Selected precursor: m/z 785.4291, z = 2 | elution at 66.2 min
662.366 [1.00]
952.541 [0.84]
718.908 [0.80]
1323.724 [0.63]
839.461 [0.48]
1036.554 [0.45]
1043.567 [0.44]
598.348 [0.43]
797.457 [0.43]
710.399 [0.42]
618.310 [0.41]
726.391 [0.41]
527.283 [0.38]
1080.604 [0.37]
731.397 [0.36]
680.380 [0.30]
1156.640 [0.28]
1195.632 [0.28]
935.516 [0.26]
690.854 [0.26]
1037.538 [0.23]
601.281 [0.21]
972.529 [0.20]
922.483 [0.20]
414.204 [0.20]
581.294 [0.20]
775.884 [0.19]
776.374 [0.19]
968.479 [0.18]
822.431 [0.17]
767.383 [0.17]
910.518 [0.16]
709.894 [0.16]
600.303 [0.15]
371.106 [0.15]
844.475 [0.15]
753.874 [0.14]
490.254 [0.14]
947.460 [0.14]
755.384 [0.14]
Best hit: DNALLAQLIQDKLD
Confidence in the match: firm, 99%
Error: +1.7 ppm | Intensity explained: 67% | Backbone bonds with an ion: 10 of 13 | Observed mass: 1568.844 Da | Specificity: one end was not made by the enzyme | Residues whose order the peaks leave open: D1-L4
Interpreted peaks: {"414.20": "b4", "490.25": "y4", "527.28": "b5", "581.29": "b6-NH3", "600.30": "y5-H2O", "601.28": "y5-NH3", "618.31": "y5", "662.37": "b12^2", "709.89": "b13-H2O^2", "710.40": "b13-NH3^2", "718.91": "b13^2", "731.40": "y6", "822.43": "b8-NH3", "839.46": "b8", "844.48": "y7", "935.52": "b9-NH3", "952.54": "b9", "972.53": "y8", "1043.57": "y9", "1080.60": "b10", "1156.64": "y10", "1195.63": "b11", "1323.72": "b12"}

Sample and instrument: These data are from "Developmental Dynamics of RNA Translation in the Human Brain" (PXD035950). Taxonomy: Homo sapiens. Recorded for this sample: material: cerebral cortex; time: adult. Digestion enzyme: trypsin. Acquisition: CID on LTQ Orbitrap Velos.